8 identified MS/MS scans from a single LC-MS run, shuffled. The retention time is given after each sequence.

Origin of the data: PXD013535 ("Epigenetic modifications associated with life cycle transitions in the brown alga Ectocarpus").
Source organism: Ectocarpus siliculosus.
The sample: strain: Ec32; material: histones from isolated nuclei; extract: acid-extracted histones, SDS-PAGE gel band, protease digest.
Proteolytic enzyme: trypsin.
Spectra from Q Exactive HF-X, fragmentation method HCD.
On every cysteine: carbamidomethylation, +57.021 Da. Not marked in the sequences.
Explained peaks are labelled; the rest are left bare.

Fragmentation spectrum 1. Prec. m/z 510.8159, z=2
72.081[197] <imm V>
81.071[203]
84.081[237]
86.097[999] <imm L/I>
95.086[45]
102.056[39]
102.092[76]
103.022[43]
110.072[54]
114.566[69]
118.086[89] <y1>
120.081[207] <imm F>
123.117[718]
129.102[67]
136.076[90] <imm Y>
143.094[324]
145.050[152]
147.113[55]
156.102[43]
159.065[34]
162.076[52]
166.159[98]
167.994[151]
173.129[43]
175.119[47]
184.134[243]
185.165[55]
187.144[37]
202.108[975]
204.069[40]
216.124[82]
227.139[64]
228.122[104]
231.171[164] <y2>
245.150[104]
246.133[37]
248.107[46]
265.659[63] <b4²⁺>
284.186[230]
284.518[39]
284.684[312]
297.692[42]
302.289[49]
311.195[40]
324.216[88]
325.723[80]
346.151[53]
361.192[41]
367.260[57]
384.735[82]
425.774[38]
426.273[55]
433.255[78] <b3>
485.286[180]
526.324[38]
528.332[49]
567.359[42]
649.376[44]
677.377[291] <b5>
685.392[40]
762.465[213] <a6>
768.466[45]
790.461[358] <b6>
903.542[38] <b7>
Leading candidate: RIYPFLLV
Chance of being right: 95%
Next best: none in contention
Retention time: 83.5 min

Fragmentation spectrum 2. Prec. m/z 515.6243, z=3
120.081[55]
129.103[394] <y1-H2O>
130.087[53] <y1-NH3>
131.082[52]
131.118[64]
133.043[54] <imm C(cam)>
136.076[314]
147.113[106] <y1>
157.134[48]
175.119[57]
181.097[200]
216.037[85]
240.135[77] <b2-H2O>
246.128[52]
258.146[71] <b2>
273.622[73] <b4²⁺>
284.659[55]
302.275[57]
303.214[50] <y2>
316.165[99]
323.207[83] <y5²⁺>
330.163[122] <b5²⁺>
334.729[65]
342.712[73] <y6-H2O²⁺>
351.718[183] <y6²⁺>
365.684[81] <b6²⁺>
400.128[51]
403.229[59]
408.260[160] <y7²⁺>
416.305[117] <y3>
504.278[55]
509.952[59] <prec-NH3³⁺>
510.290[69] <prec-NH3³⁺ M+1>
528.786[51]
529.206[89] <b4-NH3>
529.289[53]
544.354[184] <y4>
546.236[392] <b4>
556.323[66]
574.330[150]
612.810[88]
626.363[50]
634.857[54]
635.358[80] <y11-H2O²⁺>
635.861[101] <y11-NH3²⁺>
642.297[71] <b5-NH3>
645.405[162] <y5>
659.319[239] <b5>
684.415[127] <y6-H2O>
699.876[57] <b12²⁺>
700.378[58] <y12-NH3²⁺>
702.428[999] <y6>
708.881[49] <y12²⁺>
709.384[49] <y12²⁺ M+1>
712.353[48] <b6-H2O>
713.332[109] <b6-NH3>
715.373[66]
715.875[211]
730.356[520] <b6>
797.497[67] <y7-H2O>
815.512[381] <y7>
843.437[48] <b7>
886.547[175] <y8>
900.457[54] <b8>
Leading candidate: KEQCLALGTQLRK
Chance of being right: 99%
Next best: none in contention
Retention time: 30.4 min

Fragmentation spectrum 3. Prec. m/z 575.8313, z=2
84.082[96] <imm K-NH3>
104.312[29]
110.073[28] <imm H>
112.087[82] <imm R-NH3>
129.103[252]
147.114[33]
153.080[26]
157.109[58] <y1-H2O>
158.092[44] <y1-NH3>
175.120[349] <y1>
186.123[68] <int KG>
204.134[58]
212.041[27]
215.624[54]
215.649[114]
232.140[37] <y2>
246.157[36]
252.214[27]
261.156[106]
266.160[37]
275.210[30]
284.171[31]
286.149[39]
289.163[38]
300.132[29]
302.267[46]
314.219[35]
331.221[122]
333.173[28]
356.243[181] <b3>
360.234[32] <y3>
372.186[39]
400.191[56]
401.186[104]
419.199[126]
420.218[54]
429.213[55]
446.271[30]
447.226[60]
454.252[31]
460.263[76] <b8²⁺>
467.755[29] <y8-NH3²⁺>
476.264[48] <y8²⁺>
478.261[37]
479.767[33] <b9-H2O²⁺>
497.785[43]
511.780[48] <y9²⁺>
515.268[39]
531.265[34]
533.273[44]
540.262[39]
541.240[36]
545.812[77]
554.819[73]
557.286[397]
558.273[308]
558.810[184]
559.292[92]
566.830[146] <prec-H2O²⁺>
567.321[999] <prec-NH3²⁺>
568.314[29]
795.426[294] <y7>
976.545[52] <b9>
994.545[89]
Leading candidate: KARPSHNKGR
Chance of being right: 95%
Next best: none in contention
Retention time: 14.6 min

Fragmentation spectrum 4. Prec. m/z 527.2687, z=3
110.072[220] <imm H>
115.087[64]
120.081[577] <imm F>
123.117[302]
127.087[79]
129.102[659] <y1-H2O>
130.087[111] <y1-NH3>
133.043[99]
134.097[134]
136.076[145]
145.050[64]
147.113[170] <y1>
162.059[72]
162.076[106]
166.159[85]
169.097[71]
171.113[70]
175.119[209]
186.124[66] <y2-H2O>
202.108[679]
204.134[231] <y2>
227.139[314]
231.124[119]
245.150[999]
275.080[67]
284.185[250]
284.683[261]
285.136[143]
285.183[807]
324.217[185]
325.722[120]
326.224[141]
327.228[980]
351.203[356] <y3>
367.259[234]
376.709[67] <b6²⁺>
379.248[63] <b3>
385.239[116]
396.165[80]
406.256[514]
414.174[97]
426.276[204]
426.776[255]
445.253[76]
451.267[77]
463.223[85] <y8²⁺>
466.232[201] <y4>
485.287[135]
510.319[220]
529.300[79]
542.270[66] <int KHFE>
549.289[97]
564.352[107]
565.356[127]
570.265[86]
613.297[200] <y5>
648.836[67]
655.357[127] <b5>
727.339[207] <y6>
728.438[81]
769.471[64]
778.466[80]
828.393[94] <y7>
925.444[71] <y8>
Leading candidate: IKHFEPTNFDFGK
Chance of being right: 99%
Next best: none in contention
Retention time: 45.9 min

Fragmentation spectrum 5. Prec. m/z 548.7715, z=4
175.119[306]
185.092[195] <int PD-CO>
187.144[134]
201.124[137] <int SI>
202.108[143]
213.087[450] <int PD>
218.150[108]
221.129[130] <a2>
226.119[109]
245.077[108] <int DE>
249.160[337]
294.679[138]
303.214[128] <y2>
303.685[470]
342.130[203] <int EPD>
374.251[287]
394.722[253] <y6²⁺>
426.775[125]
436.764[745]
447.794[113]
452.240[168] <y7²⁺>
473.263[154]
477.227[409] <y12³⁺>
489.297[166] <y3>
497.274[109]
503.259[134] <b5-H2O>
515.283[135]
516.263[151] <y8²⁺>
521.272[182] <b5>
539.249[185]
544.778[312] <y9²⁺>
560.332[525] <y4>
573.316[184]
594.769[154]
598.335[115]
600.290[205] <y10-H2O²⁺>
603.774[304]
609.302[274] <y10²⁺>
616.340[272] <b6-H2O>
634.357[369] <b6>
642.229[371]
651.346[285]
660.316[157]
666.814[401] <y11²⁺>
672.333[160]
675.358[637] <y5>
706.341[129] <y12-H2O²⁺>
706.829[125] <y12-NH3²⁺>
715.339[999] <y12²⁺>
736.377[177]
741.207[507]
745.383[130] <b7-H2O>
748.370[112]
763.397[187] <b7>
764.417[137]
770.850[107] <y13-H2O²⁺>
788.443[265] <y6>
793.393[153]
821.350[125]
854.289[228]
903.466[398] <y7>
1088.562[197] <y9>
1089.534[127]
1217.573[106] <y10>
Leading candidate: FTKGSIEPDEGQDLDAWRK
Chance of being right: 99%
Next best: none in contention
Retention time: 47.4 min

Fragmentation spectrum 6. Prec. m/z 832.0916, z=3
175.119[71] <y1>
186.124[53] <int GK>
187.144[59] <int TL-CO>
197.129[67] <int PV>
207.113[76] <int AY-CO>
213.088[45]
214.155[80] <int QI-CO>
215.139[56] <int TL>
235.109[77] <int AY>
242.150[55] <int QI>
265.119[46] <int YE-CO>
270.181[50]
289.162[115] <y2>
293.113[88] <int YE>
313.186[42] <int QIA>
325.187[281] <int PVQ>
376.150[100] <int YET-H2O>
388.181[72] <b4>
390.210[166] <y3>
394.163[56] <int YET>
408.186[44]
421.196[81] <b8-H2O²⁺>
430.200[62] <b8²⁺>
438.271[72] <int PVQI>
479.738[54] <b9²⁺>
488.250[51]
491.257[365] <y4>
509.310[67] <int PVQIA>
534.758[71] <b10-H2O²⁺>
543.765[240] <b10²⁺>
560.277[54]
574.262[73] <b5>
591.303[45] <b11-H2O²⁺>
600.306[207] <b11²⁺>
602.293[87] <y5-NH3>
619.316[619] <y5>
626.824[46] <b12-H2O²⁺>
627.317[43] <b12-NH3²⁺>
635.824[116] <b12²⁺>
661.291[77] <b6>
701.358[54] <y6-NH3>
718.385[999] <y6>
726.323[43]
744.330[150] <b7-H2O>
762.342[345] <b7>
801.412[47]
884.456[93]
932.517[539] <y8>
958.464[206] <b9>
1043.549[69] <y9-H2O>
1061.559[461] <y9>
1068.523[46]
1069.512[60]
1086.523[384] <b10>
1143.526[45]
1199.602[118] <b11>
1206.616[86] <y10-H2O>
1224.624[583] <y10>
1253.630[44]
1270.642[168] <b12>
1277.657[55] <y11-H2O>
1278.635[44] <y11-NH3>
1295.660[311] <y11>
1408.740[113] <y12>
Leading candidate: DSGKWSTPVQIAYETLVQTTNR
Chance of being right: 99%
Next best: none in contention
Retention time: 92.3 min

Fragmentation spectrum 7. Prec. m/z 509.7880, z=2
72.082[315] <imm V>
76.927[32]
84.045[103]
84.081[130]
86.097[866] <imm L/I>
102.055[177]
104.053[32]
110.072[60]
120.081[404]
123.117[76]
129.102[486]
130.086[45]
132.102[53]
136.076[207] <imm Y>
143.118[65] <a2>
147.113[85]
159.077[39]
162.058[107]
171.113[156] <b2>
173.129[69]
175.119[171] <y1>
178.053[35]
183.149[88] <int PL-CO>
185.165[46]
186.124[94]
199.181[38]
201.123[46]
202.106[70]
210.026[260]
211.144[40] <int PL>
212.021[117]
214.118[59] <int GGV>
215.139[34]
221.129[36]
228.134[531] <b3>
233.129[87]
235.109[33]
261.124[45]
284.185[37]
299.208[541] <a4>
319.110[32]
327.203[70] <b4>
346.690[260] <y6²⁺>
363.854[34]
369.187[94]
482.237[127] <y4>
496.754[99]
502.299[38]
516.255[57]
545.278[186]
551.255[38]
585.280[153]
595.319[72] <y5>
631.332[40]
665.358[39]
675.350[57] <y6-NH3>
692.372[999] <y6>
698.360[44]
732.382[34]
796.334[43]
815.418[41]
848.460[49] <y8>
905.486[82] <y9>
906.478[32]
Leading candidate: LGGVPLGSYR
Chance of being right: 99%
Next best: none in contention
Retention time: 49.3 min

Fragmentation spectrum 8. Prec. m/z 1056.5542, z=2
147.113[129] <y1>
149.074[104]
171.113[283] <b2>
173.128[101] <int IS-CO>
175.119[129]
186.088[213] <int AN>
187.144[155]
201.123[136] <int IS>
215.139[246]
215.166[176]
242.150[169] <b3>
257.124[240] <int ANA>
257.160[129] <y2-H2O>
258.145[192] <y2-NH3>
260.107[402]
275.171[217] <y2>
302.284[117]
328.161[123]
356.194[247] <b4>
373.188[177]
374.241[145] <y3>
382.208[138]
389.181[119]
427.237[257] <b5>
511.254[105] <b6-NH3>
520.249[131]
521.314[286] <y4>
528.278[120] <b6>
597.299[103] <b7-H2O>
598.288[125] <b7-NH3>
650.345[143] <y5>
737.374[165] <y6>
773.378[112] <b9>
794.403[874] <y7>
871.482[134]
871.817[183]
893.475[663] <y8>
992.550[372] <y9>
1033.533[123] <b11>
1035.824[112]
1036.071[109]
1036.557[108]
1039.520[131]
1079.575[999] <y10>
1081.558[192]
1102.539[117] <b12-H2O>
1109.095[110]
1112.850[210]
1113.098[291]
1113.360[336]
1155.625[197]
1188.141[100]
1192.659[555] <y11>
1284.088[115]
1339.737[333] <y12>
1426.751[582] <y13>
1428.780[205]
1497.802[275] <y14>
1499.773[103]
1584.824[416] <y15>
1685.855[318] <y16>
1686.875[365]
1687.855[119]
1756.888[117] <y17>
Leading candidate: AVANATSASFISVVGSEFVQK
Chance of being right: 99%
Next best: none in contention
Retention time: 83.5 min